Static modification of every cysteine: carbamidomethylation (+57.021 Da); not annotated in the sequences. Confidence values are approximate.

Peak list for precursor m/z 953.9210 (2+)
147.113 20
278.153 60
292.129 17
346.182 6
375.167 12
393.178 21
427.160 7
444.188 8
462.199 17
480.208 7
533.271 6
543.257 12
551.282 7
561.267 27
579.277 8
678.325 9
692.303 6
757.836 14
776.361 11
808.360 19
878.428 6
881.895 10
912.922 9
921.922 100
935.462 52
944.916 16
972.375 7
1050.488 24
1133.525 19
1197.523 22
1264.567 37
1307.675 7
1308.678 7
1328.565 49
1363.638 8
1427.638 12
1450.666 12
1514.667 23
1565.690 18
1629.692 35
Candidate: SGFTSVMM[Oxidation]DGSLREDMK
Assignment confidence: firm, 99%
Also possible: none
Mods: oxidation on M8
Formula: C77H127N21O29S3
Calculated monoisotopic mass: 1905.8271 Da
Precursor error: +0.2 ppm
Matched intensity: 91%
Cleavages seen: 12 of 16
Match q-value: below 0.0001
Observed mass: 1905.827 Da
Fragment assignments: {"147.113": "y1", "278.153": "y2", "678.325": "y5", "935.462": "y8", "1050.488": "y9", "1197.523": "y10", "1328.565": "y11", "1427.638": "y12", "808.360": "y14^2+", "881.895": "y15^2+", "292.129": "b3", "393.178": "b4", "480.208": "b5", "579.277": "b6", "972.375": "b9", "1514.667": "b14", "757.836": "b14^2+", "1629.692": "b15", "1133.525": "y10-CH4SO", "1264.567": "y11-CH4SO", "1363.638": "y12-CH4SO", "1450.666": "y13-CH4SO", "776.361": "y14-CH4SO^2+", "375.167": "b4-H2O", "462.199": "b5-H2O", "561.267": "b6-H2O", "692.303": "b7-H2O", "1565.690": "b15-CH4SO", "551.282": "a6", "921.922": "precursor-CH4SO^2+", "944.916": "precursor-H2O^2+"}

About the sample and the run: The analysed material came from Cupriavidus necator H16. Sample conditions: strain: H16 (DSM 428); genome: GCA_000009285.2; material: whole cells; setting: chemostat steady state; medium: minimal medium, ammonium limitation (fructose carbon source); dilution rate: 0.20 per hour. For digestion, trypsin was used. Fragmentation by HCD; spectra measured on Q Exactive HF.